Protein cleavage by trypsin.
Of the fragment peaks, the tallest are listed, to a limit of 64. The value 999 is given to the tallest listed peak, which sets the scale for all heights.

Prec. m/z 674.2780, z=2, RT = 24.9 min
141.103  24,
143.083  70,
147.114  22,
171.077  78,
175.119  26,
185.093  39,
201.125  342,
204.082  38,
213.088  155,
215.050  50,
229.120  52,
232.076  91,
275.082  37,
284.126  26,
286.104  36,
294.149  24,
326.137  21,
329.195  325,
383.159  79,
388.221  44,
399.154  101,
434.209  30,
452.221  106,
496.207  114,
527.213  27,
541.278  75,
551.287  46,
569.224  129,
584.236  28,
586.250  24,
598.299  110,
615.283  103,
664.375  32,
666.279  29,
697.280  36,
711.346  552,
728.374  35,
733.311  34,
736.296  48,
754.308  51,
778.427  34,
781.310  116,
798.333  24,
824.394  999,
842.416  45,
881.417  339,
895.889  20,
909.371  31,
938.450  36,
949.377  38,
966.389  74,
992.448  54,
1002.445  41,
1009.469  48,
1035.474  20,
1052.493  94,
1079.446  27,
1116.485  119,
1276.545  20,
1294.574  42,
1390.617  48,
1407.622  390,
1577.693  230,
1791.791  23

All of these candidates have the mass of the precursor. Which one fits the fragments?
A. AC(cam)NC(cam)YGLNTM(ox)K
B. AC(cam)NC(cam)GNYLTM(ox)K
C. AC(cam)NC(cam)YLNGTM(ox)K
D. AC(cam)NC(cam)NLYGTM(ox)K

D - AC(cam)NC(cam)NLYGTM(ox)K. Matched b and y fragment ions: 6 for A, 6 for B, 7 for C and 9 for D.

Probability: 0.99
Explained peaks:
147.11: y(1)
204.08: a(2)
232.08: b(2)
294.15: y(2)
388.22: y(4)-CH4SO
434.21: y(4)-H2O
452.22: y(4)
551.29: y(5)-CH4SO
615.28: y(5)
664.38: y(6)-CH4SO
711.35: y(6)-NH3
728.37: y(6)
824.39: y(7)-H2O
842.42: y(7)
938.45: y(8)-CH4SO
1002.45: y(8)
1052.49: y(9)-CH4SO
1116.49: y(9)